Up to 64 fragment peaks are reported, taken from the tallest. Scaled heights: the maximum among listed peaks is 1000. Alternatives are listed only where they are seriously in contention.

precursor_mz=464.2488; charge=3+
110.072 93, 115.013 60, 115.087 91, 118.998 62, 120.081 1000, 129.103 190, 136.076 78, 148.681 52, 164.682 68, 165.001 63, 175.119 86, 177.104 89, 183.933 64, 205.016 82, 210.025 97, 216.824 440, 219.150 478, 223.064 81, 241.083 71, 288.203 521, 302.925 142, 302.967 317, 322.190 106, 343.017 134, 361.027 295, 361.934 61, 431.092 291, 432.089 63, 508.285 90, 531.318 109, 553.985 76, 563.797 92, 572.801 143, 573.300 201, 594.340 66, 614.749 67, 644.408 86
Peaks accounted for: 175.119 = y(1) +R; 288.203 = y(2) +L; 644.408 = y(5) +LKD; 508.285 = y(8)^2 +EQN; 572.801 = y(9)^2 +E; 563.797 = y(9)-H2O^2; 219.150 = a(2); 120.081 = imm F; 573.300 = y(9)^2 isotope
Leading candidate: FVEEQNLKDLR
Confidence: very high
Mods: none
Chemical formula: C61H99N17O20
Calculated mass: 1389.7252 Da
Bond coverage: 5 of 10
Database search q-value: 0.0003
Protein's organism: Homo sapiens
Order not fixed by the main ion series: F1-V2, E4-N6, L7-D9

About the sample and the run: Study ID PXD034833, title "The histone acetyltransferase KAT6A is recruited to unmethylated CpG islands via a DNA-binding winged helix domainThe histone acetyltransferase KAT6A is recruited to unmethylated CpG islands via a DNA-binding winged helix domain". The sample was sourced from Homo sapiens. Sample details: strain: HEK293; material: cells; extract: FLAG immunoprecipitation. Digestion: trypsin. Instrument used: Q Exactive HF. Fragmentation used: HCD.